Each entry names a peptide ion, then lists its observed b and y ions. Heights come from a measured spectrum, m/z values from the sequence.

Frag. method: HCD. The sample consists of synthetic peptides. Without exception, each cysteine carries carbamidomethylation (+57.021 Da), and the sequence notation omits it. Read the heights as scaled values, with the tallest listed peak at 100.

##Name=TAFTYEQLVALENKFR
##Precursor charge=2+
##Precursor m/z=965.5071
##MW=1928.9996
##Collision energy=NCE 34
peak_mz  relative abundance  label
173.092  34  b2+
175.119  18  y1+
320.160  27  b3+
322.187  18  y2+
421.208  12  b4+
450.282  6  y3+
564.325  34  y4+
584.271  4  b5+
673.875  4  y11++
693.368  26  y5+
713.314  4  b6+
755.407  3  y12++
805.930  3  y13++
806.452  37  y6+
841.373  5  b7+
877.489  100  y7+
914.983  2  y15++
954.457  5  b8+
976.557  93  y8+
1089.641  63  y9+
1217.700  50  y10+
1346.743  52  y11+
1509.806  33  y12+
1610.854  16  y13+
1757.922  3  y14+
END

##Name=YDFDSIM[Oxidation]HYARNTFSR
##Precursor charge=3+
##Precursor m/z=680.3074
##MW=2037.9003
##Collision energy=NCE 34
peak_mz  relative abundance  label
175.119  43  y1+
262.151  7  y2+
279.098  100  b2+
390.709  4  y6++
409.219  4  y3+
426.166  5  b3+
426.228  12  y7++
507.759  30  y8++
510.267  11  y4+
541.193  5  b4+
576.289  54  y9++
624.310  12  y5+
649.807  34  y10++
706.349  18  y11++
749.865  55  y12++
807.378  55  y13++
880.912  57  y14++
938.426  39  y15++
END

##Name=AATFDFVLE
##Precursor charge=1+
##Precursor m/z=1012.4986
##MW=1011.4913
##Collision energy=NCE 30
peak_mz  relative abundance  label
148.060  29  y1+
244.129  58  b3+
261.145  56  y2+
506.225  100  b5+
653.293  58  b6+
752.361  35  b7+
END